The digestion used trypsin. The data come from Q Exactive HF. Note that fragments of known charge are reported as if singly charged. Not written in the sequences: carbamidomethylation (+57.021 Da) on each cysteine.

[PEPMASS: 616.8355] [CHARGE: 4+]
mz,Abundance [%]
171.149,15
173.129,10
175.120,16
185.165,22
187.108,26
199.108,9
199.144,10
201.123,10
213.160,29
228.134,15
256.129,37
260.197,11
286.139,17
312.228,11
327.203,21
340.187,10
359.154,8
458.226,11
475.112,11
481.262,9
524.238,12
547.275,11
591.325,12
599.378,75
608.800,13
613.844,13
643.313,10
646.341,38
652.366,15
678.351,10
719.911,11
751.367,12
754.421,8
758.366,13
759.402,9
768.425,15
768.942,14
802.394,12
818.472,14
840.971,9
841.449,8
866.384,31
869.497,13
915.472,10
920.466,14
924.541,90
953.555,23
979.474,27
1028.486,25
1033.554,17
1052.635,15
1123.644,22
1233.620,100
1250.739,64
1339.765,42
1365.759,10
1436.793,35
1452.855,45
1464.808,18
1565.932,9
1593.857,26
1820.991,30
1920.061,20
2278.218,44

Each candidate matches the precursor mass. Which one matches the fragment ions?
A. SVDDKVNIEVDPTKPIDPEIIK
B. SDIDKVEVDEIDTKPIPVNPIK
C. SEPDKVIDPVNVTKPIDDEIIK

A - SVDDKVNIEVDPTKPIDPEIIK. Series b and y, matched ions: 13 for A, 1 for B and 1 for C.

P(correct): 99%
Peak labels:
* 924.54 = y8
* 599.38 = y5
* 1250.74 = y11
* 2278.22 = y20
* 1820.99 = y16
* 1593.86 = y14
* 187.11 = b2
* 327.20 = int. VNI
* 1920.06 = y17
* 1464.81 = y13
* 1052.64 = y9
* 652.37 = int. PTKPID
* 758.37 = b7
* 260.20 = y2
* 458.23 = int. VDDK
* 1365.76 = y12
* 340.19 = int. PEI
* 359.15 = int. DDK